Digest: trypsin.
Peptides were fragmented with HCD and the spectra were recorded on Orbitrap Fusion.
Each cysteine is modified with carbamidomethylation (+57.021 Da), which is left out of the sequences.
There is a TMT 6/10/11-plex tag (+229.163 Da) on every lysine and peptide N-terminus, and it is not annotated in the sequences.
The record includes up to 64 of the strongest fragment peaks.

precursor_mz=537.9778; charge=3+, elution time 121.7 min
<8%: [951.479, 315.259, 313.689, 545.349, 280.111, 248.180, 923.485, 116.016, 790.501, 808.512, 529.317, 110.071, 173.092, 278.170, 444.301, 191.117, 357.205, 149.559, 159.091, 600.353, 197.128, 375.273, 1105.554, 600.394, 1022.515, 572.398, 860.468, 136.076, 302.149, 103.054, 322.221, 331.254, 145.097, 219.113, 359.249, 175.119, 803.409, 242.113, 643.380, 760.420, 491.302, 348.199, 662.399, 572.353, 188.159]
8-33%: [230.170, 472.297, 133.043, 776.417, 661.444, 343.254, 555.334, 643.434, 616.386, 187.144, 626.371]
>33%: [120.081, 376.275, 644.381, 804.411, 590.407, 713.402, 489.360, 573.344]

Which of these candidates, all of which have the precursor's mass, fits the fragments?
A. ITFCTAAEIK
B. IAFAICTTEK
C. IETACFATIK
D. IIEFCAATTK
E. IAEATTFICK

C
A count of matched b and y ions gives 5 for A, 2 for B, 12 for C, 2 for D and 2 for E.

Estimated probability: 99%
Ion assignments:
| m/z | ion |
|---|---|
| 120.08 | immonium F |
| 133.04 | immonium C(cam) |
| 145.10 | TA-CO internal |
| 173.09 | TA internal |
| 191.12 | FA-CO internal |
| 219.11 | FA internal |
| 230.17 | tag ion |
| 315.26 | a1 |
| 322.22 | y4-H2O++ |
| 343.25 | b1 |
| 359.25 | y1-NH3 |
| 376.28 | y1 |
| 444.30 | a2 |
| 472.30 | b2 |
| 489.36 | y2 |
| 545.35 | a3 |
| 555.33 | b3-H2O |
| 572.40 | y3-H2O |
| 573.34 | b3 |
| 590.41 | y3 |
| 616.39 | a4 |
| 626.37 | b4-H2O |
| 643.43 | y4-H2O |
| 644.38 | b4 |
| 661.44 | y4 |
| 776.42 | a5 |
| 790.50 | y5-H2O |
| 804.41 | b5 |
| 808.51 | y5 |
| 923.49 | a6 |
| 951.48 | b6 |
| 1022.52 | b7 |
| 1105.55 | b8-H2O |